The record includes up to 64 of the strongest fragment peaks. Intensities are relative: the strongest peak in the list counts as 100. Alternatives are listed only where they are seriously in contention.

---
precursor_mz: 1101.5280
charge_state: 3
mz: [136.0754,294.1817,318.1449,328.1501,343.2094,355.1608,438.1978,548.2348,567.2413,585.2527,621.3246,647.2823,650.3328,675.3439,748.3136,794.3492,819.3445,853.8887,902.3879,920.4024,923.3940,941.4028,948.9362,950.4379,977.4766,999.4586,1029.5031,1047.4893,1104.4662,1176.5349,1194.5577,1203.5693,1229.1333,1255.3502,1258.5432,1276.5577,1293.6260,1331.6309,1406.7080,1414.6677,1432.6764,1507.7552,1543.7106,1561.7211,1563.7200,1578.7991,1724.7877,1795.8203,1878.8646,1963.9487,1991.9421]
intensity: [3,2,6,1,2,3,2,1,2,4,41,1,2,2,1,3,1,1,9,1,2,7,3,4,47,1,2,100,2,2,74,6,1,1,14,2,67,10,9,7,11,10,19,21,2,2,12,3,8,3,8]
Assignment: TPEPPVPC(+57.02)VPEQTEYATIVFPSGMGTSSPAR
Estimated confidence: 0.60
Other possibilities: PTEPPVPC(+57.02)VPEQTEYATIVFPSGMGTSSPAR, 0.35
Measured neutral mass: 3301.562 Da
Annotation (first sequence):
* 136.08 = imm(Y)
* 294.18 = int(PPV)
* 328.15 = b3+
* 343.21 = y3+
* 355.16 = int(PEQ)
* 585.25 = int(PEQTE)
* 621.32 = b6+
* 650.33 = int(PPVPC(+57.02)V)
* 675.34 = y7+
* 748.31 = int(PEQTEY)
* 950.44 = y10+
* 977.48 = b9+
* 1047.49 = y11+
* 1194.56 = y12+
* 1203.57 = b11+
* 1293.63 = y13+
* 1331.63 = b12+
* 1406.71 = y14+
* 1414.67 = b13-H2O+
* 1432.68 = b13+
* 1507.76 = y15+
* 1543.71 = b14-H2O+
* 1561.72 = b14+
* 1578.80 = y16+
* 1724.79 = b15+
* 1795.82 = b16+
* 1878.86 = b17-H2O+
* 1991.94 = b18-H2O+

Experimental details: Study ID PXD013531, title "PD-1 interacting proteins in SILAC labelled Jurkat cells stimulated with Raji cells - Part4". Sample species: Homo sapiens. Sample details: strain: Jurkat T cells with heavy-labelled Raji B cells; material: PD-1-OST affinity-purified complexes from cell lysate; extract: Strep-Tactin affinity purification. Proteolysis: trypsin. Instrument for these spectra: Orbitrap Fusion Lumos. Fragment peaks have been charge-reduced to 1+ wherever their charge could be determined.